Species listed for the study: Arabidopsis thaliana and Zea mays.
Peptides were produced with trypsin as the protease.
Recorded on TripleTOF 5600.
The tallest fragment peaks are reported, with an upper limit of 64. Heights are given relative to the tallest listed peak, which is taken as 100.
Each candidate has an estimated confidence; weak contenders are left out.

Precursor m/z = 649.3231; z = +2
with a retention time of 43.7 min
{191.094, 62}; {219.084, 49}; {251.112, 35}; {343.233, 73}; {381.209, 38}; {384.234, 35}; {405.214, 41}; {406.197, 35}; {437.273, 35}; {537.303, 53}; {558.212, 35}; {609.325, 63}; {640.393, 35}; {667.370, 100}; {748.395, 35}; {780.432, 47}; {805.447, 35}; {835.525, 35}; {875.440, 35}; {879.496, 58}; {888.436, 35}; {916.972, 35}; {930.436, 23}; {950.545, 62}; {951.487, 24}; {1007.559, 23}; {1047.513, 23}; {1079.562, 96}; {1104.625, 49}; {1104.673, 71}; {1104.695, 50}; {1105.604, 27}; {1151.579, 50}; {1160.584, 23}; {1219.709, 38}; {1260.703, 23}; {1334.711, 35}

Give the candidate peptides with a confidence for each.
M[Oxidation]AEDIILDFSK
ID confidence: high, 99%

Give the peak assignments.
219.084 b2
381.209 y3
558.212 b5-H2O
609.325 y5
835.525 y7
950.545 y8
1079.562 y9
1151.579 b10

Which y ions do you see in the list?
y3, y5, y7, y8 and y9.

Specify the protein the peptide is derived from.
Putative UDP-arabinose 4-epimerase 2 (At2g34850, O64749, Arabidopsis thaliana), residues 225 to 235 (not unique: other genes encoding it, 11).